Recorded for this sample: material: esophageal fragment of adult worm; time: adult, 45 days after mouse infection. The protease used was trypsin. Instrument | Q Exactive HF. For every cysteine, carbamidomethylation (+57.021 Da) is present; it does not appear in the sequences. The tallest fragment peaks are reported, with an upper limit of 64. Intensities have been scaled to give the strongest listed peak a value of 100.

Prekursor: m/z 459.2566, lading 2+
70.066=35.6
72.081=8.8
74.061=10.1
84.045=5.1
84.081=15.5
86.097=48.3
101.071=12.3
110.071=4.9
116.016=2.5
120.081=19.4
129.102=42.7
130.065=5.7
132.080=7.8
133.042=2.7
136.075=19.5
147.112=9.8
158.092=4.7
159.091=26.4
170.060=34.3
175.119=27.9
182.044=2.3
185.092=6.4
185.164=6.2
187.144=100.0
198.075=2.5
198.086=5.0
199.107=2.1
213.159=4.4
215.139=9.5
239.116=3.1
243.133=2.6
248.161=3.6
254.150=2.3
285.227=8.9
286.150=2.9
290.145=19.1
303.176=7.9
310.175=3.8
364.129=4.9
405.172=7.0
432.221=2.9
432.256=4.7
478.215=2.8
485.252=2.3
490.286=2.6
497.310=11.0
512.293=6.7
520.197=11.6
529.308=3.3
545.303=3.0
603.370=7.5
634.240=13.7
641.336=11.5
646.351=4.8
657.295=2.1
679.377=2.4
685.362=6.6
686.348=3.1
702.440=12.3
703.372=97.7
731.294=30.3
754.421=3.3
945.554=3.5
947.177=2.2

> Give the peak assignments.
175.119 (y1), 303.176 (y2), 432.221 (y3), 545.303 (y4), 646.351 (y5), 703.372 (y6), 215.139 (b2), 158.092 (y1-NH3), 286.150 (y2-NH3), 685.362 (y6-H2O), 686.348 (y6-NH3), 254.150 (b3-H2O), 74.061 (a1), 187.144 (a2), 243.133 (int(LE)), 84.045 (immonium E-H2O), 86.097 (immonium L/I), 101.071 (immonium Q)

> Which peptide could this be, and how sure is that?
TIGTLEQR (99%)
Probable co-eluting peptide: WPNDDDR, charge 2, m/z 459.19; its peaks: 290.145 (y2), 405.172 (y3), 520.197 (y4), 634.240 (y5), 731.294 (y6)